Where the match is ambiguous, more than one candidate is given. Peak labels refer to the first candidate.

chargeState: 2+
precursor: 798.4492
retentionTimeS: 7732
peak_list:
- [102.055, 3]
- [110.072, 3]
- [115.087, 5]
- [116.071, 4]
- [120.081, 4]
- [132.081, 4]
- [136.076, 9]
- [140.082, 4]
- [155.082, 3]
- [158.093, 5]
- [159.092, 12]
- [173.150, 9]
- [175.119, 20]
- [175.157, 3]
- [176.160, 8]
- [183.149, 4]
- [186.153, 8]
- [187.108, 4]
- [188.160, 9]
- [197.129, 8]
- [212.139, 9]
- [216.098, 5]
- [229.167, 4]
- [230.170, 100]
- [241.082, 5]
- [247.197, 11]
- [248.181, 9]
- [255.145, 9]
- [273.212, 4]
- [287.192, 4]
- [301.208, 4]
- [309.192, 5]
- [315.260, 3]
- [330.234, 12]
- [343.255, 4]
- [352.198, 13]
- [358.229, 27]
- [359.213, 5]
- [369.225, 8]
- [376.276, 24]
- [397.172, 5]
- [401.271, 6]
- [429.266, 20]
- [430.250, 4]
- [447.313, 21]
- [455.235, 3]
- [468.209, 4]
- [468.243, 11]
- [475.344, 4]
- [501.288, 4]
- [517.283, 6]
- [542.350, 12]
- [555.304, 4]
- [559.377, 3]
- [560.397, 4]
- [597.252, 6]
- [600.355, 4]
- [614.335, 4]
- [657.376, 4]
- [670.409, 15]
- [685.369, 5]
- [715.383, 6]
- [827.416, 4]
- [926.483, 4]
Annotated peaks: y1 = 175.119 | y3 = 369.225 | y4 = 555.304 | y7 = 827.416 | y8 = 926.483 | b1 = 358.229 | b2 = 429.266 | b3 = 542.350 | b4 = 670.409 | y1-NH3 = 158.093 | y2-NH3 = 255.145 | y3-NH3 = 352.198 | y8-NH3 2+ = 455.235 | a1 = 330.234 | a2 = 401.271 | immonium W = 159.092 | whole tag = 230.170
Assignment: (tmt)-QALQVGTNWPPR
Estimated confidence: 0.99
Mods: a TMT 6/10/11-plex tag on the N-terminus; Error: +3.5 ppm; Share of listed intensity explained: 49%; Observed mass: 1594.884 Da

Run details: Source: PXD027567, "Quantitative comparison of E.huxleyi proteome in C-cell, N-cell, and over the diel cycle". Source organism: Emiliania huxleyi. Enzymatic digestion was performed using trypsin. Spectra were acquired by HCD fragmentation; the instrument was Q Exactive HF.